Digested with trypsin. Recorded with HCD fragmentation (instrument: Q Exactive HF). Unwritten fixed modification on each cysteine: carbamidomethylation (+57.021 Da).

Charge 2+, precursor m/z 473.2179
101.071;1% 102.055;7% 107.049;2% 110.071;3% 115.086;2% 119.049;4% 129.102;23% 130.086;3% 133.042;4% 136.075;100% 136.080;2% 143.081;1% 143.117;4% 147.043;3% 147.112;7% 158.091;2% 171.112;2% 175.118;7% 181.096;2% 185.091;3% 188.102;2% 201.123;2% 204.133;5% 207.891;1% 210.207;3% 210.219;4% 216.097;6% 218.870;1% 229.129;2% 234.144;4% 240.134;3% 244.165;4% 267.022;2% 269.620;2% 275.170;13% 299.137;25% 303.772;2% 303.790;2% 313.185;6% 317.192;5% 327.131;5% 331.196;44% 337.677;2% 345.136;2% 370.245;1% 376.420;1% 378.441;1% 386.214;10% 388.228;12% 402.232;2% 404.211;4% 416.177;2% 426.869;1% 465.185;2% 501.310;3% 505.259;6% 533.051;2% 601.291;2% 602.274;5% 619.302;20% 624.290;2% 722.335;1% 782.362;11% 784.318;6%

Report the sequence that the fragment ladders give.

For precursor m/z 473.2179 and charge 2+: neutral mass 944.421 Da.

y-ion ladder, read starting at the C-terminus, from H2O plus a proton (19.018):
y1 147.112: +128.094 = K
y2 204.133: +57.021 = G
y3 275.170: +71.037 = A
y4 404.211: +129.041 = E
y5 505.259: +101.048 = T
y6 619.302: +114.043 = N
y7 782.362: +163.060 = Y
MH+ minus the last y ion: 163.07 = Y

The peptide that matches is YYNTEAGK, with a calculated mass of 944.424 Da.

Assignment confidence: almost certain
Peak annotations:
102.055 → Imm-E
129.102 → y1-H2O
130.086 → y1-NH3
136.075 → Imm-Y
147.112 → y1
188.102 → NT-CO internal
204.133 → y2
216.097 → NT internal
275.170 → y3
299.137 → a2
327.131 → b2
345.136 → NTE internal
404.211 → y4
416.177 → NTEA internal
505.259 → y5
601.291 → y6-H2O
602.274 → y6-NH3
619.302 → y6
782.362 → y7